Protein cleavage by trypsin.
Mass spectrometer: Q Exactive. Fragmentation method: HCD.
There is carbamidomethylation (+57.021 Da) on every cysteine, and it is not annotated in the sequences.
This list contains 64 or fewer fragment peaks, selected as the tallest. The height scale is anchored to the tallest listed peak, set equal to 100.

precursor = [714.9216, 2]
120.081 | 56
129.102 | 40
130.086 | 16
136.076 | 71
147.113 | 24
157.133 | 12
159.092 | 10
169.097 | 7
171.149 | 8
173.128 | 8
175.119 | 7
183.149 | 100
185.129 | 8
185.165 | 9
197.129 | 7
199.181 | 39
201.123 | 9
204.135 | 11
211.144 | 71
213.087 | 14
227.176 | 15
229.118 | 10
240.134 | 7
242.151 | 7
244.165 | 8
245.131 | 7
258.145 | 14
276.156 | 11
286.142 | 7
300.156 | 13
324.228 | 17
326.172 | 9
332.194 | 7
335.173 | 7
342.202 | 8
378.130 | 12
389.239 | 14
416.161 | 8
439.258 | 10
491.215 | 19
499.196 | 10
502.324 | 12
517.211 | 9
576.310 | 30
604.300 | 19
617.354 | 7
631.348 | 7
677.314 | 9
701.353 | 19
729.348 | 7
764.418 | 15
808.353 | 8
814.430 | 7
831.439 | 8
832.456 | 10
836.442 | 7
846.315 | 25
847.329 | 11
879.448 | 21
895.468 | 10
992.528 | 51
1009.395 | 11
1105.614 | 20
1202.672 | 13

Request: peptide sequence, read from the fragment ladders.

The precursor ion (m/z 714.9216, charge 2+) has a neutral mass of 1427.829 Da.

y ladder as read from the C-terminus, with water plus a proton (19.018) as the base:
y1 147.113: +128.095 = K
y2 276.156: +129.043 = E
y3 389.239: +113.083 = L/I
y4 502.324: +113.085 = L/I
y5 617.354: +115.030 = D
y6 764.418: +147.064 = F
y7 879.448: +115.030 = D
y8 992.528: +113.080 = L/I
y9 1105.614: +113.086 = L/I
y10 1202.672: +97.058 = P
From the last y ion to the whole peptide (MH+): 226.16 = perhaps L/I + L/I

Reading the b ions from the N-terminus, with a proton (1.007) as the start:
b2 227.176: +226.169 = perhaps L/I + L/I
b3 324.228: +97.052 = P

Sequence with mass gaps: <226.169>PLLDFDLLEK. I and L are not distinguished.

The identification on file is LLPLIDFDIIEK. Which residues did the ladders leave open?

- LL: calculated 226.168, observed 226.169
Total: 1427.828 Da calculated, 1427.829 Da from the precursor.

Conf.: firm
Fragment matches: imm. F 120.08, y1-H2O 129.10, y1-NH3 130.09, y1 147.11, a2 199.18, b2 227.18, y2-H2O 258.15, y2 276.16, b3 324.23, LID internal 342.20, DFD internal 378.13, y3 389.24, PLID internal 439.26, IDFD internal 491.22, y4 502.32, y5 617.35, PLIDFD internal 701.35, y6 764.42, y7 879.45, y8 992.53, y9 1105.61, y10 1202.67